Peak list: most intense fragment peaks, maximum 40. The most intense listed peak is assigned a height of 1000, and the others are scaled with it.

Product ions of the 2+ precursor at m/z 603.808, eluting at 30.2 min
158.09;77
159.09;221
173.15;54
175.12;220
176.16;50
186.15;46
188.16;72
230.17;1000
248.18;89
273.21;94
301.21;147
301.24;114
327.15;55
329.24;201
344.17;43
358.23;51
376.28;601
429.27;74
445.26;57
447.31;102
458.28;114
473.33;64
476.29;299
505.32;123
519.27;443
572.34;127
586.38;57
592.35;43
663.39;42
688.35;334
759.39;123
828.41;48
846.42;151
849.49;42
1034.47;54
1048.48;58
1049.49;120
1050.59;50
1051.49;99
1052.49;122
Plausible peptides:
#1 [TMT6plex]-AQSGDASWR - 99%
Modifications: a TMT 6/10/11-plex tag on the N-terminus; Share of listed intensity explained: 51%; Protein's organism: Mus musculus
Interpreted peaks:
158.09;77 [y1-17]
159.09;221 [imm. W]
173.15;54 [unassigned]
175.12;220 [y1]
176.16;50 [unassigned]
186.15;46 [unassigned]
188.16;72 [unassigned]
230.17;1000 [tag ion]
248.18;89 [unassigned]
273.21;94 [a1]
301.21;147 [b1]
301.24;114 [unassigned]
327.15;55 [unassigned]
329.24;201 [unassigned]
344.17;43 [y2-17]
358.23;51 [unassigned]
376.28;601 [unassigned]
429.27;74 [b2]
445.26;57 [unassigned]
447.31;102 [unassigned]
458.28;114 [unassigned]
473.33;64 [unassigned]
476.29;299 [unassigned]
505.32;123 [unassigned]
519.27;443 [y4]
572.34;127 [unassigned]
586.38;57 [unassigned]
592.35;43 [unassigned]
663.39;42 [unassigned]
688.35;334 [b5]
759.39;123 [b6]
828.41;48 [b7-18]
846.42;151 [b7]
849.49;42 [unassigned]
1034.47;54 [unassigned]
1048.48;58 [unassigned]
1049.49;120 [unassigned]
1050.59;50 [unassigned]
1051.49;99 [unassigned]
1052.49;122 [unassigned]

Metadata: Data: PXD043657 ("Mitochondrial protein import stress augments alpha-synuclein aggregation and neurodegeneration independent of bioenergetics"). This one is from Mus musculus. The sample: material: spinal cord, Triton X-100 insoluble fraction; extract: 0.5% Triton X-100 insoluble fraction. Protein digestion was performed with trypsin. Note that the instrument was Orbitrap Fusion Lumos.